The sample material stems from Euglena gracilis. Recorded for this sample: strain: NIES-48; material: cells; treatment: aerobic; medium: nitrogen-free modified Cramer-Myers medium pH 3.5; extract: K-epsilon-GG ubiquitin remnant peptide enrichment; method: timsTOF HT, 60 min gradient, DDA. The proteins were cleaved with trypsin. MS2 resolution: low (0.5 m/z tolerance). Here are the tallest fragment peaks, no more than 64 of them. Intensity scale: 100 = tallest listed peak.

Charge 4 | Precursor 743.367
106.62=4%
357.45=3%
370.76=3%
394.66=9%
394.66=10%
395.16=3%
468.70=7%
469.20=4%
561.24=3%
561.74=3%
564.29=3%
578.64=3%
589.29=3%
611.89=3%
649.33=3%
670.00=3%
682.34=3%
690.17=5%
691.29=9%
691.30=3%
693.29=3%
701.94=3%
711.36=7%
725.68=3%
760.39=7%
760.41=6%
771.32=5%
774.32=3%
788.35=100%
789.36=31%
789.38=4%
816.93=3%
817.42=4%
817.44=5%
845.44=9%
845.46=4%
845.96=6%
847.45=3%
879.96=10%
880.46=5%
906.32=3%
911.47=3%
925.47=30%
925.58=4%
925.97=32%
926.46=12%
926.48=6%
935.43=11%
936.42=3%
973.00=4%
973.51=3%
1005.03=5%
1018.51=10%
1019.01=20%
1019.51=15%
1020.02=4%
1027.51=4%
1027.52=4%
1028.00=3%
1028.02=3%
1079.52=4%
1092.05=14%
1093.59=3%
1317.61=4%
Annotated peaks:
- 691.29: y5
- 788.35: y6 +P
- 394.66: y6^2
- 935.43: y7 +F
- 561.24: y8^2 +W
- 649.33: b6
- 682.34: b12^2
- 760.39: b14^2 +GV
- 816.93: b15^2 +L
- 925.97: b17^2 +GC(cam)
- 1019.01: b18^2 +W
- 1092.05: b19^2 +F
- 771.32: y6-NH3
- 845.44: b16^2 or b8-NH3
- 789.36: y6 13C
- 936.42: y7 13C
Sequence: VAQ(deam)VIHGRWAMLGVLGC(cam)WFPEC(cam)INR [80%]
Precursor neutral mass: 2969.439 Da